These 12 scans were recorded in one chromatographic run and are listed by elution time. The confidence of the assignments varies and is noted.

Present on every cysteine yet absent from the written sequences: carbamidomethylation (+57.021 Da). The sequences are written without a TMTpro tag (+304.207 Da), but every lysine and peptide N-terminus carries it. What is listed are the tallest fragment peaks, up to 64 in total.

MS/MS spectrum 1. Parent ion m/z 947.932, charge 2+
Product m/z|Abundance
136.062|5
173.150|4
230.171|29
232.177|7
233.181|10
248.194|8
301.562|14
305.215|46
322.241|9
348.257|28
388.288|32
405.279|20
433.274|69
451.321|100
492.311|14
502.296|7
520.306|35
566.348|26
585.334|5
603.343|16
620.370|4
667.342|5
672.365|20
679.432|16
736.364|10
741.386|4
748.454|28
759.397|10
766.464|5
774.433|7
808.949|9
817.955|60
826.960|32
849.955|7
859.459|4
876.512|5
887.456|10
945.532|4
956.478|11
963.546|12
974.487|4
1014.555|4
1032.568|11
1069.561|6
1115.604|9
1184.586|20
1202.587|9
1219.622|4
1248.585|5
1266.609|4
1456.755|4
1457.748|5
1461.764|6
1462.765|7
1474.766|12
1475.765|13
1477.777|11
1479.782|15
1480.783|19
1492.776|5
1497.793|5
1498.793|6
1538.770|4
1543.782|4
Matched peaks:
y1 +K	451.321
y2 +D	566.348
y3 +L	679.432
y5 +QS[+79.9663]	974.487
b1 +Q	433.274
b2 +S	520.306
b3 +M[+15.9949]	667.342
y4-98	748.454
y5-98	876.512
y5-18	956.478
y6-98	963.546
b2-18	502.296
b3-64	603.343
b4-98	736.364
a1	405.279
a2	492.311
cleaved tag	305.215
Assignment: QSM[+15.9949]S[+79.9663]SQS[+79.9663]LDK
Posterior probability: 85%
Next best: QSM[+15.9949]S[+79.9663]S[+79.9663]QSLDK - 10%
Same sequence; the site is what is uncertain.
Molecular formula: C59[13C]14H127N15[15N]4O32P2S
Protein match: Amyloid-beta A4 precursor protein-binding family A member 1 (Apba1, B2RUJ5)

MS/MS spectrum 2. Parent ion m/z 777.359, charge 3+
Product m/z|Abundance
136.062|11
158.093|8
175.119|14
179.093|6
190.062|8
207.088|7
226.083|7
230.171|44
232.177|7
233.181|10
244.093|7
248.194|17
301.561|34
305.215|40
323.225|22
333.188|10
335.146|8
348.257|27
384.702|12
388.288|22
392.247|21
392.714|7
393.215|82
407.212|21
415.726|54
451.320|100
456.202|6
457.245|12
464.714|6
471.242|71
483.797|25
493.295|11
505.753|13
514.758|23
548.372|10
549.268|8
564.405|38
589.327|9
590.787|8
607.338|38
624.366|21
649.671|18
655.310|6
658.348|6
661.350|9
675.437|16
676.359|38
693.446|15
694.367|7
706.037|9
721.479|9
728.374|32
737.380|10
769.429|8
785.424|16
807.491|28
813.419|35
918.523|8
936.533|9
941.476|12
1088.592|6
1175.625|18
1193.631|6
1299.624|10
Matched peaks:
y1 +K	451.320
y2 +L	564.405
y3 +E	693.446
y4 +N	807.491
y5 +E	936.533
b1 +S	392.247
b2 +T	493.295
b3 +N	607.338
b5^2 +S[+79.9663]H	456.202
y3-18	675.437
y5-18	918.523
y8-98	1193.631
y9-98^2	661.350
b3-18	589.327
b4-98	676.359
b5-98	813.419
b5-98^2	407.212
b6-98	941.476
b6-98^2	471.242
b7-98^2	514.758
int(EN-18)	226.083
int(EN)	244.093
cleaved tag	305.215
Assignment: STNS[+79.9663]HQSS[+79.9663]TENELK
Posterior probability: 50%
Next best: STNS[+79.9663]HQSST[+79.9663]ENELK - 40%; STNS[+79.9663]HQS[+79.9663]STENELK - 5%
Same sequence; the site is what is uncertain.
Protein match: R3H domain containing 1 (R3hdm1, E9Q9Q2)

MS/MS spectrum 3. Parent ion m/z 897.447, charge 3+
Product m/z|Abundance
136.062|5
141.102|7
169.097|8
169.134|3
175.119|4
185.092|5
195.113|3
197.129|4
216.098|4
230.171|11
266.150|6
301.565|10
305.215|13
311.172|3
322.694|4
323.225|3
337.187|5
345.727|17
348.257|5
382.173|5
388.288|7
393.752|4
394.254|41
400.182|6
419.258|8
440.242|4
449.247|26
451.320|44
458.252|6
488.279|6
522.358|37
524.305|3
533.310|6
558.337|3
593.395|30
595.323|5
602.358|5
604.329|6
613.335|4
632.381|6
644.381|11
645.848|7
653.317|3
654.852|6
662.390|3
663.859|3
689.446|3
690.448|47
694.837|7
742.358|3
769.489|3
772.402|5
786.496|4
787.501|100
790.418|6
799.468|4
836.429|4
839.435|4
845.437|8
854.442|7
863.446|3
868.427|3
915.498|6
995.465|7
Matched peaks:
y1 +K	451.320
y2 +A	522.358
y3 +A	593.395
y4 +P	690.448
y4^2	345.727
y5 +P	787.501
y5^2	394.254
y13^2	839.435
b1 +N	419.258
b3 +S[+79.9663]R	742.358
b2-98	488.279
b3-98	644.381
b3-98^2	322.694
b6-98	915.498
b6-18	995.465
b6-98^2	458.252
b9-98^2	613.335
b9-18^2	653.317
b10-98^2	663.859
int(PA-28)	141.102
int(PA)	169.097
int(PV-28)	169.134
int(PS)	185.092
int(PP)	195.113
int(PV)	197.129
int(NT)	216.098
int(PPA)	266.150
int(PVN)	311.172
int(PPAA)	337.187
int(NTPS)	400.182
cleaved tag	305.215
Assignment: NS[+79.9663]RPSSPVNTPSS[+79.9663]QPPAAK
Posterior probability: 35%
Next best: NS[+79.9663]RPSSPVNTPS[+79.9663]SQPPAAK - 30%; NSRPSS[+79.9663]PVNTPSS[+79.9663]QPPAAK - 10%; NS[+79.9663]RPSSPVNT[+79.9663]PSSQPPAAK - 10%; something unlisted - 15%
Same sequence; the site is what is uncertain.
Protein match: Protein enabled homolog (Enah, Q03173)

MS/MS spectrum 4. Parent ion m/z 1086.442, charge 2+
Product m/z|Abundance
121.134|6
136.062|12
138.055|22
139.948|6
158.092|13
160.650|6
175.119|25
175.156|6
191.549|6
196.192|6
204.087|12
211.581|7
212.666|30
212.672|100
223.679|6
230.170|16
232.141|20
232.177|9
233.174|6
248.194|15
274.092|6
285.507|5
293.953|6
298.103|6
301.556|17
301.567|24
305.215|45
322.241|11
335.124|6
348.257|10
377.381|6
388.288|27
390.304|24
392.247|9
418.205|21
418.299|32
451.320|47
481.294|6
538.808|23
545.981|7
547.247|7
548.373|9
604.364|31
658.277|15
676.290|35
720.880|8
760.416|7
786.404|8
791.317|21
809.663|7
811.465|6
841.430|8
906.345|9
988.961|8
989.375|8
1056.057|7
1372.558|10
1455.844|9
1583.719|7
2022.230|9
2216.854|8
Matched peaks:
y1 +R	175.119
y2 +G	232.141
y4 +GE	418.205
y5 +E	547.247
y6 +E	676.290
y7 +D	791.317
y8 +D	906.345
b1 +I	418.299
b3 +AD	604.364
y1-17	158.092
y6-18	658.277
y9-98	989.375
b5-98	760.416
a1	390.304
cleaved tag	305.215
Assignment: IADS[+79.9663]SVQT[+79.9663]DDEEGEGR
Posterior probability: 65%
Next best: IADSS[+79.9663]VQT[+79.9663]DDEEGEGR - 35%
Same sequence; the site is what is uncertain.
Protein match: Protein bassoon (Bsn, O88737)

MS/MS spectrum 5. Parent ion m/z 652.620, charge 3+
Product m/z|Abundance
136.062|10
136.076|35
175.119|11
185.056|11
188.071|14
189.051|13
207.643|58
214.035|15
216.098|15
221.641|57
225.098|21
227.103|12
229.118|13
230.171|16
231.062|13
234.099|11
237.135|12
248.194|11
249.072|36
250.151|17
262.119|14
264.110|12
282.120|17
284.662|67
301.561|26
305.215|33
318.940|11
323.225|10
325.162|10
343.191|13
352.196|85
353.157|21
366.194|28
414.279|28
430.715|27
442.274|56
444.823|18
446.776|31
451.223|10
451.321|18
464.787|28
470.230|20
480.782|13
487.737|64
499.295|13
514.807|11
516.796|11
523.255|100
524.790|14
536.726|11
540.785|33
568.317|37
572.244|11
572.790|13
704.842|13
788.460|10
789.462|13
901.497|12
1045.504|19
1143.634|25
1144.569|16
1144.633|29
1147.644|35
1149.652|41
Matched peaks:
y2 +DD	249.072
b1 +H	442.274
b1^2	221.641
b2 +G	499.295
b2^2	250.151
b6^2	536.726
b7^2 +A	572.244
y2-18	231.062
b3-98	568.317
b3-98^2	284.662
b4-98^2	366.194
b5-98^2	430.715
b6-98^2	487.737
b7-98	1045.504
b7-98^2	523.255
b8-98	1144.569
b8-98^2	572.790
a1	414.279
int(SGA)	216.098
int(HS)	225.098
int(LD)	229.118
int(VH)	237.135
int(HSG-18)	264.110
int(HSG)	282.120
int(HSGA)	353.157
Imm-Y	136.076
cleaved tag	305.215
Assignment: HGS[+79.9663]YENAVHSGALDD
Posterior probability: 98%
Next best: none in contention
Molecular formula: C73[13C]7H120N21[15N]2O32P
Protein match: T-complex protein 1 subunit alpha (Tcp1, P11983)

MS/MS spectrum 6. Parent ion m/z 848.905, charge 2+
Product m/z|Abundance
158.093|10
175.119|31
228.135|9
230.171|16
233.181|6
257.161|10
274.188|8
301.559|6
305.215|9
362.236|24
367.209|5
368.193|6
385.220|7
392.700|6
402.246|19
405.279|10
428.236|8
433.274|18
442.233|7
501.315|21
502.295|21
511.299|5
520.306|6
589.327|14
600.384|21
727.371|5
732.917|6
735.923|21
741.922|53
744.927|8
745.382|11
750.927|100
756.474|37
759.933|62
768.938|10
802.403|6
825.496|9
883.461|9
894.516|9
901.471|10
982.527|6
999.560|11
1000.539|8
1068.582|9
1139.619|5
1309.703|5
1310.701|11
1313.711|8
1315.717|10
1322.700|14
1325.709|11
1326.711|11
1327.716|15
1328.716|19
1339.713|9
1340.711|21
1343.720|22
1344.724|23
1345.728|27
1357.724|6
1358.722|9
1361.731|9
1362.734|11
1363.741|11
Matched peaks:
y1 +R	175.119
y2 +V	274.188
y3 +Q	402.246
y4 +V	501.315
y5 +V	600.384
y7 +GV	756.474
b1 +G	362.236
b2 +A	433.274
y1-17	158.093
y2-17	257.161
y3-17	385.220
y8-98	825.496
y10-98	999.560
b3-98	502.295
b4-98	589.327
a2	405.279
cleaved tag	305.215
Assignment: GAS[+79.9663]SSS[+79.9663]GVVVQVR
Posterior probability: 70%
Next best: GASS[+79.9663]SS[+79.9663]GVVVQVR - 15%; GASSS[+79.9663]S[+79.9663]GVVVQVR - 5%
Same sequence; the site is what is uncertain.
Protein match: Protein stum homolog (Stum, Q0VBF8)

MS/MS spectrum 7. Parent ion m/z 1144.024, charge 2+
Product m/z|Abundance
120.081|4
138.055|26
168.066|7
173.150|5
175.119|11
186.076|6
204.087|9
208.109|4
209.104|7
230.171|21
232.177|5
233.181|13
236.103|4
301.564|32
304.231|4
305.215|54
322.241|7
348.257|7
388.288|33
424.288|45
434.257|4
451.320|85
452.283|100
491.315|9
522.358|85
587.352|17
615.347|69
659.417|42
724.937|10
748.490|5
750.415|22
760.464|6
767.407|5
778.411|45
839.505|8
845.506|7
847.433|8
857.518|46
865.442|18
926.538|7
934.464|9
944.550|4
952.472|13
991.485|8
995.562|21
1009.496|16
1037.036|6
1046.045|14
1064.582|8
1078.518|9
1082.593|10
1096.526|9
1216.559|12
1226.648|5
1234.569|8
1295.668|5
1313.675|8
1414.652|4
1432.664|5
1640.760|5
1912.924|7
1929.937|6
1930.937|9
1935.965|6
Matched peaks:
y1 +K	451.320
y2 +A	522.358
y3 +H	659.417
y4 +T	760.464
y5 +P	857.518
b1 +F	452.283
b2 +Y	615.347
b3 +Y	778.411
b4 +S	865.442
b5 +S	952.472
b6 +G	1009.496
b7 +S	1096.526
y5-18	839.505
y6-98	926.538
b4-18	847.433
b5-18	934.464
b6-18	991.485
b7-18	1078.518
a1	424.288
a2	587.352
a3	750.415
int(HA)	209.104
Imm-F	120.081
cleaved tag	305.215
Assignment: FYYSSGSS[+79.9663]S[+79.9663]PTHAK
Posterior probability: 80%
Next best: FYYSSGS[+79.9663]SS[+79.9663]PTHAK - 10%; FYYSSGS[+79.9663]S[+79.9663]SPTHAK - 10%
Same sequence; the site is what is uncertain.
Protein match: Claudin-11 (Cldn11, Q60771)

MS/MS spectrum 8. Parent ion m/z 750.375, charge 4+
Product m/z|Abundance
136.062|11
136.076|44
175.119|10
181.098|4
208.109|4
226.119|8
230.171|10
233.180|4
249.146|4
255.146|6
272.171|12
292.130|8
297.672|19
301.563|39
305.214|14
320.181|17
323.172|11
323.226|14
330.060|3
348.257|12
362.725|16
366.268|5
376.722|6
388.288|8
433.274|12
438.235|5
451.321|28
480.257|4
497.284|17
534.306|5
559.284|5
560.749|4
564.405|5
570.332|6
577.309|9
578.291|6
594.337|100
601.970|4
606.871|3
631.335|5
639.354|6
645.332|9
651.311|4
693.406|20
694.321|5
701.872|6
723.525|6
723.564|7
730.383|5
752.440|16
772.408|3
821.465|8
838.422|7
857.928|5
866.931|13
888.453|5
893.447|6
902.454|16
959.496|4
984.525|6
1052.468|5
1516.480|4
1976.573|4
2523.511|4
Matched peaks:
y1 +R	175.119
y2 +P	272.171
y4 +PQ	497.284
y4^2	249.146
y5 +P	594.337
y5^2	297.672
y6 +V	693.406
y7 +Q	821.465
y8 +Y	984.525
b1 +Q	433.274
b2 +H	570.332
b9^2	694.321
y2-17	255.146
y4-17	480.257
y5-17	577.309
b3-98	639.354
b3-98^2	320.181
b4-98	752.440
b4-98^2	376.722
b9-98^2	645.332
b10-98^2	701.872
b11-98^2	730.383
b13-98^2	838.422
b14-98^2	866.931
b15-98^2	902.454
int(PQ)	226.119
int(YQ)	292.130
int(PPQ)	323.172
int(PSSEHL)	651.311
Imm-Y	136.076
cleaved tag	305.214
Assignment: QHS[+79.9663]LPSSEHLGTDGALYQVPPQPR
Posterior probability: 99%
Next best: none in contention
Molecular formula: C122[13C]7H202N35[15N]2O43P
Protein match: NCK-interacting protein with SH3 domain (Nckipsd, Q9ESJ4)

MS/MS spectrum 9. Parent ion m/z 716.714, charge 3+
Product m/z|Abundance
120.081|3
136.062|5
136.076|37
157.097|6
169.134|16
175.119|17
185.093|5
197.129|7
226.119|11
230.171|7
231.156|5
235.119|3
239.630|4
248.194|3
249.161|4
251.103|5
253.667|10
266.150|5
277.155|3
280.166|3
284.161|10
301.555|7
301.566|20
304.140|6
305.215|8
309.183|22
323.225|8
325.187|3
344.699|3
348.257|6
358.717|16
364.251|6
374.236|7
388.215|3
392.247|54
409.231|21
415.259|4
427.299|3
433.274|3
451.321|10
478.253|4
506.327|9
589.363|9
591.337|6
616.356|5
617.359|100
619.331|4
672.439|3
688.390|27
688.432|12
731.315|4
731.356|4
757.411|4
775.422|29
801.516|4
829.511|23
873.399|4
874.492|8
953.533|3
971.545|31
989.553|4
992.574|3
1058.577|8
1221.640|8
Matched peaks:
y1 +R	175.119
y3 +PH	409.231
y7	873.399
b1 +S	392.247
b3 +PQ	617.359
b5 +VL	829.511
b6 +Y	992.574
y4-98	478.253
y4-98^2	239.630
y5-98	591.337
y6-98	688.390
y6-98^2	344.699
y7-98	775.422
y7-98^2	388.215
y8-98	874.492
y9-98	971.545
y10-98	1058.577
y11-98	1221.640
a1	364.251
a3	589.363
a5	801.516
int(SP-28)	157.097
int(PV-28)	169.134
int(SP)	185.093
int(PV)	197.129
int(PQ)	226.119
int(PH)	235.119
int(LY-28)	249.161
int(YS)	251.103
int(SPV-18)	266.150
int(LY)	277.155
int(SPV)	284.161
int(PQV)	325.187
Imm-Y	136.076
cleaved tag	305.215
Assignment: SPQVLYSPVSPLS[+79.9663]PHR
Posterior probability: 99%
Next best: none in contention
Molecular formula: C88[13C]7H152N23[15N]2O29P
Protein match: Protein bassoon (Bsn, O88737)

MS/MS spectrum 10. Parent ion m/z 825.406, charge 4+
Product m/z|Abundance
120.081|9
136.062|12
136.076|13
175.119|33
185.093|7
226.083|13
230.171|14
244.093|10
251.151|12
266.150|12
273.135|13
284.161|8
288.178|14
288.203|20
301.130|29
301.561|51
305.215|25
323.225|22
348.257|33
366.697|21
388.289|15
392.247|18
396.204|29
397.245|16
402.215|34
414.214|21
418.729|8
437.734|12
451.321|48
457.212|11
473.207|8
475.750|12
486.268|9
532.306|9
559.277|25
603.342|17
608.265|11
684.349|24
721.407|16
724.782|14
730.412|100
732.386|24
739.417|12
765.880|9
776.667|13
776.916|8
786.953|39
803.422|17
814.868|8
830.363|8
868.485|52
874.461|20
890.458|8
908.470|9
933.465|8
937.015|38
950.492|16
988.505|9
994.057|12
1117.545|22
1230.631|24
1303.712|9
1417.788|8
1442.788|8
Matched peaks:
y1 +R	175.119
y2 +L	288.203
b1 +S	392.247
b5	830.363
b12^2	814.868
y4-98	486.268
y7-98^2	418.729
y9-98	950.492
y9-98^2	475.750
y14-98^2	730.412
y15-98^2	786.953
y16-98^2	868.485
y16-18^2	908.470
y17-98^2	937.015
b3-98	532.306
b4-98	603.342
b5-98	732.386
b6-98	803.422
b7-98	874.461
b8-98	988.505
b9-98	1117.545
b10-98	1230.631
b11-98^2	684.349
b12-98^2	765.880
int(PS)	185.093
int(NE-18)	226.083
int(NE)	244.093
int(IH)	251.151
int(PSV-18)	266.150
int(HY-28)	273.135
int(PSV)	284.161
int(HY)	301.130
int(IPSV)	397.245
int(IHY)	414.214
Imm-Y	136.076
cleaved tag	305.215
Assignment: SAS[+79.9663]AEAANEIHYIPSVLIGGHGRES[+79.9663]LR
Posterior probability: 85%
Next best: S[+79.9663]ASAEAANEIHYIPSVLIGGHGRES[+79.9663]LR - 15%
Same sequence; the site is what is uncertain.
Molecular formula: C130[13C]7H223N39[15N]2O49P2
Protein match: Astrotactin-1 (Astn1, Q61137)

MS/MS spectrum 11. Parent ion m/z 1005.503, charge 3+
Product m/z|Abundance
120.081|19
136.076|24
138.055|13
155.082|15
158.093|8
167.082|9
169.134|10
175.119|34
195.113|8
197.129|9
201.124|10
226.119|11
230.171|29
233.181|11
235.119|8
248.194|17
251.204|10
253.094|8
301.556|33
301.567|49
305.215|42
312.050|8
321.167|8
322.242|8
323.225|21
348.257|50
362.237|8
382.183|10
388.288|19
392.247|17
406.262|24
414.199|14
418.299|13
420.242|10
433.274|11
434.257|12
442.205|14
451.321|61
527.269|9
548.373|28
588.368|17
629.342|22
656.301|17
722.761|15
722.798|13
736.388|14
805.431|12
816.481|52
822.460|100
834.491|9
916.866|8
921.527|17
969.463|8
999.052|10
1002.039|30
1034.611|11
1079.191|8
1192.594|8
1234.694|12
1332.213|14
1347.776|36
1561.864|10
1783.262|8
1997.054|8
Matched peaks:
y1 +R	175.119
y5	527.269
y8 +PVV	822.460
y9 +V	921.527
y10 +L	1034.611
y12 +AE	1234.694
y13 +L	1347.776
y15 +VD	1561.864
b1 +T	406.262
y1-17	158.093
y3-17	382.183
y8-17	805.431
y19-98^2	1002.039
b3-98	588.368
b5-98	816.481
cleaved tag	305.215
Assignment: TLS[+79.9663]LDTRDS[+79.9663]VDLAELVPVVGAHSR
Posterior probability: 50%
Next best: TLS[+79.9663]LDT[+79.9663]RDSVDLAELVPVVGAHSR - 35%; something unlisted - 15%
Same sequence; the site is what is uncertain.
Protein match: Voltage-dependent T-type calcium channel subunit alpha (Cacna1i, E9Q7P2)

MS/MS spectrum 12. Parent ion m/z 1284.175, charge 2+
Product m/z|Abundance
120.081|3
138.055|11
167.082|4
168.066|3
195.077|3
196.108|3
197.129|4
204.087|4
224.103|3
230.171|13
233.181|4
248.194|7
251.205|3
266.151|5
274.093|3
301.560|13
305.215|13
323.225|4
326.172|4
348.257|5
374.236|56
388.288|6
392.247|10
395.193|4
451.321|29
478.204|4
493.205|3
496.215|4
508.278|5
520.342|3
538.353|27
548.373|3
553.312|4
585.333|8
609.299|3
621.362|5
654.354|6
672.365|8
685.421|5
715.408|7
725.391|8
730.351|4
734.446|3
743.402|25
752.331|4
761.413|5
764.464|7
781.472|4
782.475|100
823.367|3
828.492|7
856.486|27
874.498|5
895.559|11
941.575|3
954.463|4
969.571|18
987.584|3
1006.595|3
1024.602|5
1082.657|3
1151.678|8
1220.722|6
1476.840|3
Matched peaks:
y1 +K	451.321
y2 +S	538.353
y3 +F	685.421
y4 +P	782.475
y5 +I	895.559
y6 +E	1024.602
y8 +PV	1220.722
b6	954.463
y2-18	520.342
y4-18	764.464
y6-18	1006.595
b3-98	585.333
b4-98	672.365
b4-18	752.331
b5-98	743.402
b5-18	823.367
b6-98	856.486
b7-98	969.571
b8-98	1082.657
int(PV)	197.129
int(PVE)	326.172
Imm-F	120.081
cleaved tag	305.215
Assignment: S[+79.9663]PNSAILLS[+79.9663]PVEIPFSK
Posterior probability: 98%
Next best: none in contention
Molecular formula: C99[13C]14H187N21[15N]4O37P2
Protein match: Syntabulin (Sybu, Q8BHS8)

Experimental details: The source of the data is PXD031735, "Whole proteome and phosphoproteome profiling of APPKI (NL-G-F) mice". organism=Mus musculus. Brain proteome and phosphoproteome of APP knock-in (NL-G-F) mice were profiled with TMT labelling and compared with wild type controls to understand molecular changes in amyloid pathology. Conditions of this sample: material: brain. Digestion of the proteins employed trypsin. Data were collected with HCD fragmentation on Q Exactive HF.